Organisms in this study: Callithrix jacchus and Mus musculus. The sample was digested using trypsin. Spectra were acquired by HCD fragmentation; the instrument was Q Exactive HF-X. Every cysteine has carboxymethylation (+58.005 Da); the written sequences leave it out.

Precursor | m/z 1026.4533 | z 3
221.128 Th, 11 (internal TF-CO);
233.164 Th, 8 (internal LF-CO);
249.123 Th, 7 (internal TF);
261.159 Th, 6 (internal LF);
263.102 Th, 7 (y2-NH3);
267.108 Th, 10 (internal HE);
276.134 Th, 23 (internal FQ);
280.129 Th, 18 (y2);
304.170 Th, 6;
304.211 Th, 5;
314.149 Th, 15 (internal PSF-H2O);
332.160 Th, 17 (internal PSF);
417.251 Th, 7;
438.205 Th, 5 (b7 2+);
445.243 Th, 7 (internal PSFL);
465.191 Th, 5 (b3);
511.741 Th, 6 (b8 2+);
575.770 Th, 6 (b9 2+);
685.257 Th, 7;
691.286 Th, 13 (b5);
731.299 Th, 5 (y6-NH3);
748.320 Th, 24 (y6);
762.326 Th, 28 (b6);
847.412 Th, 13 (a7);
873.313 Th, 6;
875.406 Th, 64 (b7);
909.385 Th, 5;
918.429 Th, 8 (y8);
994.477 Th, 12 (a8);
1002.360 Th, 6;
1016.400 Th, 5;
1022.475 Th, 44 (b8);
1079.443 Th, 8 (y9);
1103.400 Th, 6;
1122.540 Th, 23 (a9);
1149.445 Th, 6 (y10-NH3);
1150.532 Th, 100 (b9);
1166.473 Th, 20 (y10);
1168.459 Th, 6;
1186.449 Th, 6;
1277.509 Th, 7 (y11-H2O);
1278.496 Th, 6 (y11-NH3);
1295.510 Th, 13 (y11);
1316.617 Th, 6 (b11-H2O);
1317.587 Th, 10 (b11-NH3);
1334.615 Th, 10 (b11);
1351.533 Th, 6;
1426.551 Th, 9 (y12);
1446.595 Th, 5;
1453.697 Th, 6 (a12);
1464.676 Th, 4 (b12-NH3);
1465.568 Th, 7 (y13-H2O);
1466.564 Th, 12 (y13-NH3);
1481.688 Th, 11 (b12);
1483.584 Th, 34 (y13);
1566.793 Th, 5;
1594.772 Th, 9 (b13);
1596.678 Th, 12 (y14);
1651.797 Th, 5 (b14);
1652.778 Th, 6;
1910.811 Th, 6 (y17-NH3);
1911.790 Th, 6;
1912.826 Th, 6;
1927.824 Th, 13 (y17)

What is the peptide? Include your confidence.
FRCPEALFQPSFLGMESCGIHETTFN (99%)

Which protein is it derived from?
Actin, cytoplasmic 2 (Actg1, P63260, Mus musculus), residues 255 to 280; number of other genes with the same peptide: 7.

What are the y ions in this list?
y2, y6, y8, y9, y10, y11, y12, y13, y14 and y17.

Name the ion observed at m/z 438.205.
The signal at m/z 438.205 is annotated b7 2+: the first 7 residues (FRCPEAL), charge 2+.